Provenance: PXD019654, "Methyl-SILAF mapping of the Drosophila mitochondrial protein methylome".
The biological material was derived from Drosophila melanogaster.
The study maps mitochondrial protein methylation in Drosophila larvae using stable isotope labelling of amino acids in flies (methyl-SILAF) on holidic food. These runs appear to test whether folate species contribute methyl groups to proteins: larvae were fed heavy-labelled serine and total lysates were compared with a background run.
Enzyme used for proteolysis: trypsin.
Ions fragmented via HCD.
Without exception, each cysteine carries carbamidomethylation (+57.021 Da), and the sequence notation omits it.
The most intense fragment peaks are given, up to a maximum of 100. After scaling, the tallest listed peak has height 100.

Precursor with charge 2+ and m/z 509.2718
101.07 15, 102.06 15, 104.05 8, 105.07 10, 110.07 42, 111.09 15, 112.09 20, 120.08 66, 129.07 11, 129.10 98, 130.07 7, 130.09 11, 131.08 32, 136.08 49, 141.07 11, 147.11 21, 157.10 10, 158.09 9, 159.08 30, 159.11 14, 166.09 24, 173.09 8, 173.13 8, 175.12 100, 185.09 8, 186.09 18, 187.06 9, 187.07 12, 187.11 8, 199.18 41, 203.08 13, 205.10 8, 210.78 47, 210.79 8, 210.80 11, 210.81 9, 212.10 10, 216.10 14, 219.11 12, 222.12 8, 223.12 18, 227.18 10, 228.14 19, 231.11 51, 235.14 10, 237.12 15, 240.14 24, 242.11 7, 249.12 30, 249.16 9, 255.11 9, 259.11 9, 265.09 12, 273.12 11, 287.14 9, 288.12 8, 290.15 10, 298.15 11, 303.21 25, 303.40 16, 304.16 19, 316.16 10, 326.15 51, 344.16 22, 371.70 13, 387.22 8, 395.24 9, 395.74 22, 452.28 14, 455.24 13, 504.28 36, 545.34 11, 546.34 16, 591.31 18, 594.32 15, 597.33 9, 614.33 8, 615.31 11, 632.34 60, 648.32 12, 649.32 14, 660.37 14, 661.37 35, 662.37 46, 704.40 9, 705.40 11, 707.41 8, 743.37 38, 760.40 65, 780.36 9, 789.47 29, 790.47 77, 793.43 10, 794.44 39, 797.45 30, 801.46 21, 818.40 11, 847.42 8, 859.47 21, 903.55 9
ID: ASVQQSIER (very high, 99%)
Precursor error: +3.9 ppm
Explained intensity: 29%
Bonds covered: 6 of 8
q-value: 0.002
Source protein: Glutamate dehydrogenase, mitochondrial (Gdh, P54385)
Observed mass: 1016.529 Da
Peak labels:
* 101.07 = Imm-Q
* 102.06 = Imm-E
* 131.08 = a2
* 141.07 = b2-H2O
* 158.09 = y1-NH3
* 159.08 = b2
* 175.12 = y1
* 240.14 = b3-H2O
* 287.14 = y2-NH3
* 304.16 = y2
* 326.15 = internal QQS-H2O
* 344.16 = internal QQS
* 371.70 = y6-H2O++
* 504.28 = y4
* 614.33 = y5-H2O
* 615.31 = y5-NH3
* 632.34 = y5
* 743.37 = y6-NH3
* 760.40 = y6
* 859.47 = y7